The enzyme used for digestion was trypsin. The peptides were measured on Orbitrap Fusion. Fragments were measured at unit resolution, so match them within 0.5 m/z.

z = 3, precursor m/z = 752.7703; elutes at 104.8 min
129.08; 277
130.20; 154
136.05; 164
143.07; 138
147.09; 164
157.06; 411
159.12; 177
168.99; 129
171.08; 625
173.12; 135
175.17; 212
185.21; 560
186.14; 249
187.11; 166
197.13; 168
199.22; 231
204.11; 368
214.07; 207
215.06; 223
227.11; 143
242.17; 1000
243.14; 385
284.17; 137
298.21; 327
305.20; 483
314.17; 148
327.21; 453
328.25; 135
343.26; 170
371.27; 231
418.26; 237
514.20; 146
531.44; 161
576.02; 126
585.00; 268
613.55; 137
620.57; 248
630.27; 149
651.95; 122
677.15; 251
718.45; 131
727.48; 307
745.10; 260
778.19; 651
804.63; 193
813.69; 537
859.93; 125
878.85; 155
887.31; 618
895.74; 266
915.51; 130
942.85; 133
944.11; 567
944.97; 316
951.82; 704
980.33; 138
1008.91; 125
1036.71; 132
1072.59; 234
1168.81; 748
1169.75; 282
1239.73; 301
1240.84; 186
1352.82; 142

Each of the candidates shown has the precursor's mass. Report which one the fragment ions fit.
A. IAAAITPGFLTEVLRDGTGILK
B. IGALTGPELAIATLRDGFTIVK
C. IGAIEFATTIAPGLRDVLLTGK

Candidate C. A count of matched b and y ions gives 10 for A, 6 for B and 21 for C.

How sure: 99%
Matched peaks:
- b(3), 242.17
- y(11), 1168.81
- y(18)²⁺, 951.82
- y(15)²⁺, 778.19
- b(2), 171.08
- y(17)²⁺, 887.31
- y(16)²⁺, 813.69
- y(3), 305.20
- a(4), 327.21
- y(2), 204.11
- y(14)²⁺, 727.48
- y(12), 1239.73
- y(11)+i, 1169.75
- y(1)-H2O, 129.08
- y(11)²⁺, 585.00
- y(13)²⁺, 677.15
- y(12)²⁺, 620.57
- y(4), 418.26
- y(21)²⁺, 1072.59
- a(3), 214.07
- y(16)-H2O²⁺, 804.63
- y(12)+i, 1240.84
- y(1), 147.09
- y(5), 531.44
- y(6), 630.27
- y(13), 1352.82
- a(2), 143.07
- y(14)-H2O²⁺, 718.45
- y(11)-H2O²⁺, 576.02